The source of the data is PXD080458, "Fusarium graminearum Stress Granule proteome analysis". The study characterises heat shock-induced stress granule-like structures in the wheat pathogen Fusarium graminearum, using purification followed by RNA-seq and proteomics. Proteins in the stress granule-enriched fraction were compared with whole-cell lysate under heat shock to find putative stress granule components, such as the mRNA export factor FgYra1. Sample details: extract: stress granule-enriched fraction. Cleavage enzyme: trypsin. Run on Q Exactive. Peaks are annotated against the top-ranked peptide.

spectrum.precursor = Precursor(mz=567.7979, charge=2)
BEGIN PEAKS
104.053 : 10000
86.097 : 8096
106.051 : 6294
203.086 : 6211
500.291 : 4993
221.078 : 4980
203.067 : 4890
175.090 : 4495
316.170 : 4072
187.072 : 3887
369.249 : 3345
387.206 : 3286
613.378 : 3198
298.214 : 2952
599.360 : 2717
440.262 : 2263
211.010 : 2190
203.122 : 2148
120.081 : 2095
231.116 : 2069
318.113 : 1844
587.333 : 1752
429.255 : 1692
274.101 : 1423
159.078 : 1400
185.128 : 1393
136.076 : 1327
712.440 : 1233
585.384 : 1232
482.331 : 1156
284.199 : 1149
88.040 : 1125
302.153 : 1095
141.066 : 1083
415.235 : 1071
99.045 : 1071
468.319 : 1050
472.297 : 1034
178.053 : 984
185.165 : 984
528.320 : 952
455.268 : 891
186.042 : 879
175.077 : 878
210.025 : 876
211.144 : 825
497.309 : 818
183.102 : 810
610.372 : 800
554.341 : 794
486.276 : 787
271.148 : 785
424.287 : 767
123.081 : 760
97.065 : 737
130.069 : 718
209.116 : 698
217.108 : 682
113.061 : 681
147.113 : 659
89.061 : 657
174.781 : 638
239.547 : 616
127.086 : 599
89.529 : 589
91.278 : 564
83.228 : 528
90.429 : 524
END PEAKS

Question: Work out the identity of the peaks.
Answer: 86.097 imm L/I | 88.040 y1-H2O | 104.053 imm M | 106.051 y1 | 159.078 AD-CO internal | 175.090 a2 | 185.128 AL internal | 187.072 AD internal | 203.067 y2-H2O | 203.086 b2 | 203.122 VM-CO internal | 221.078 y2 | 231.116 VM internal | 274.101 y3-H2O | 284.199 ALV internal | 298.214 ALL internal | 302.153 VMA internal | 316.170 b3 | 318.113 MAD internal | 369.249 ALLA internal | 429.255 b4 | 472.297 a5 | 500.291 b5 | 585.384 a6 | 613.378 b6 | 712.440 b7

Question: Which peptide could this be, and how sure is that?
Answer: MALLALVMADS
Confidence: 99%